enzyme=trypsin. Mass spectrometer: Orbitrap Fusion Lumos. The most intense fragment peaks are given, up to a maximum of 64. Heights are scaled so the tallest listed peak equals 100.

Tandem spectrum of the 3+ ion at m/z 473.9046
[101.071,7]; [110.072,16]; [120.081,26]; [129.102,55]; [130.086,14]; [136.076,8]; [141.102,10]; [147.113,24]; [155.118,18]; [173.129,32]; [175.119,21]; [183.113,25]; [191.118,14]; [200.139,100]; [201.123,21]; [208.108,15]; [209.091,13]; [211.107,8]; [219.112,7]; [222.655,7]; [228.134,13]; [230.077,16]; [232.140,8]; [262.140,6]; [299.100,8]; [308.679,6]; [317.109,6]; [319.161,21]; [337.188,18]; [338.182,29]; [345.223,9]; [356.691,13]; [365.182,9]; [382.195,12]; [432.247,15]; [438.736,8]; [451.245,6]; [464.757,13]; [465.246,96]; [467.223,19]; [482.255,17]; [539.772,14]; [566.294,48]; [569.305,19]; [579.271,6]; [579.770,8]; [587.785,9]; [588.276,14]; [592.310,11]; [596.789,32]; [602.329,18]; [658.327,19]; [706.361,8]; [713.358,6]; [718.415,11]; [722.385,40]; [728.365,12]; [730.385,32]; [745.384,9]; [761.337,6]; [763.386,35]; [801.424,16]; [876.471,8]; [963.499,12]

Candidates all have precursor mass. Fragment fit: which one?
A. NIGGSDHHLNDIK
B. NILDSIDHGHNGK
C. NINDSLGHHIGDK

NINDSLGHHIGDK (C). The b and y ion matches total 6 for A, 3 for B and 15 for C.

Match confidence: 99%
Labelled peaks: Imm-H = 110.072, y1-H2O = 129.102, y1-NH3 = 130.086, y1 = 147.113, a2 = 200.139, b2-NH3 = 211.107, b2 = 228.134, y2 = 262.140, int NDS-H2O = 299.100, int NDS = 317.109, y3 = 319.161, y7(2+) = 382.195, y4 = 432.247, y8(2+) = 438.736, y9(2+) = 482.255, y10(2+) = 539.772, y5 = 569.305, y11-H2O(2+) = 587.785, y11-NH3(2+) = 588.276, y11(2+) = 596.789, y6 = 706.361, y7 = 763.386, y8 = 876.471, y9 = 963.499